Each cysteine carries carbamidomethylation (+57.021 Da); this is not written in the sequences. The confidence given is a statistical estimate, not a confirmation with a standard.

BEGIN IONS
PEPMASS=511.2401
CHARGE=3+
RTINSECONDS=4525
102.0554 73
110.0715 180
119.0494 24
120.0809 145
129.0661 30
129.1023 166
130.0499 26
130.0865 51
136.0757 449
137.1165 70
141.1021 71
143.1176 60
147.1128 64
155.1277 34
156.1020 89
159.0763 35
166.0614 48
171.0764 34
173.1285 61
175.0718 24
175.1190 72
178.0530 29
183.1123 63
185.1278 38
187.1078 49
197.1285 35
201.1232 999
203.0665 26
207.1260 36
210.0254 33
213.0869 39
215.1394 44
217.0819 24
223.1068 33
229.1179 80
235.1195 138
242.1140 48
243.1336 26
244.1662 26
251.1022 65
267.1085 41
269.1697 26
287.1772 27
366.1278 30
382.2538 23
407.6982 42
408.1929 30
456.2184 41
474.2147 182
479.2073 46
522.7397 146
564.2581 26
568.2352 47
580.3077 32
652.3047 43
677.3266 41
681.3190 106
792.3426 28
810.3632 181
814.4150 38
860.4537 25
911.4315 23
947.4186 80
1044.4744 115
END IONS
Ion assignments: 568.2352 -> y4, 681.3190 -> y5 +L, 810.3632 -> y6 +E, 947.4186 -> y7 +H, 474.2147 -> y7(2+), 1044.4744 -> y8 +P, 522.7397 -> y8(2+), 652.3047 -> y11(2+) +AST, 229.1179 -> b2 +DI, 564.2581 -> y9-H2O(2+), 201.1232 -> a2, 159.0763 -> int. AS, 185.1278 -> int. IA, 215.1394 -> int. EL-CO, 235.1195 -> int. PH, 243.1336 -> int. EL, 267.1085 -> int. HE, 102.0554 -> immonium E, 110.0715 -> immonium H, 136.0757 -> immonium Y
Proposed peptides:
#1 DIASTPHELYRN[Deamidated]D (99%)
Formula: C65H98N18O25 | Calculated monoisotopic mass: 1530.6951 Da | Matched intensity: 60% | Protein match: Collagen alpha-2(VI) chain (COL6A2, P12110) | Measured neutral mass: 1530.698 Da | Order not shown by the fragments: D1-I2, A3-T5, Y10-D13

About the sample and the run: The sample derives from Homo sapiens. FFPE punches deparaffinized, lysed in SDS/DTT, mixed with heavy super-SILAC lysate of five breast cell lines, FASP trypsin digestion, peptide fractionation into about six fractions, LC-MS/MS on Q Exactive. Conditions of this sample: material: breast tumour tissue (FFPE) spiked with super-SILAC mix. The spectra were recorded with HCD fragmentation.